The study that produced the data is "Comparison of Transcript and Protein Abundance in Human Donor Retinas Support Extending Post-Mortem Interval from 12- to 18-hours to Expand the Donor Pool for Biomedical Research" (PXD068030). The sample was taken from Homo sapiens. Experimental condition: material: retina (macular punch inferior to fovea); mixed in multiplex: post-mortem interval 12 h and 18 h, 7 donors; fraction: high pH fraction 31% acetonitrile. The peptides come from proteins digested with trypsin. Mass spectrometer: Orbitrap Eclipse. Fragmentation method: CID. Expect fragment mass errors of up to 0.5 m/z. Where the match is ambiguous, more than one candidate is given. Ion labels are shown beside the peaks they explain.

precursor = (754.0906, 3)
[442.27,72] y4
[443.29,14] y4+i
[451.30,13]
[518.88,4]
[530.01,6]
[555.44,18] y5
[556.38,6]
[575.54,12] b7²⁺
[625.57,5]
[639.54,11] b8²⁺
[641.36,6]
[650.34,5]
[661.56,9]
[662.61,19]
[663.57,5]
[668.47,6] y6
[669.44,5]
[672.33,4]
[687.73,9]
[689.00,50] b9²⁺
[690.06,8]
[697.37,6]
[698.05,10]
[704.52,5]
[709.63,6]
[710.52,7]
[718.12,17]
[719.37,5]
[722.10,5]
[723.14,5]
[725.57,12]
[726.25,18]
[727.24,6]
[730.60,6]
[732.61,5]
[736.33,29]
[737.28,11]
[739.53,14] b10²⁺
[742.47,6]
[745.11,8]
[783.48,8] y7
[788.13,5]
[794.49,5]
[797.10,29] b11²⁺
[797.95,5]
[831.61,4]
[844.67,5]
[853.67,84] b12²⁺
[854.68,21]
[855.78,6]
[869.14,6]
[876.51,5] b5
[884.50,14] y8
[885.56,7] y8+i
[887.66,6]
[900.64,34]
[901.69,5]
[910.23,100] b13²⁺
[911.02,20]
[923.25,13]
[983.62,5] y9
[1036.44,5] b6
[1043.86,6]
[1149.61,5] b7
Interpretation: (tmtpro)-SLEELC(cam)LQVTDLLPGLR [strong, 90%]
Mods: a TMTpro tag on the N-terminus and carbamidomethylation on C6
Share of listed intensity explained: 53%
Cleavages seen: 9 of 16
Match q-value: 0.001
Protein match: Sterol regulatory element-binding protein cleavage-activating protein (SCAP, Q12770)
Taxon: Homo sapiens
Precursor neutral mass: 2259.250 Da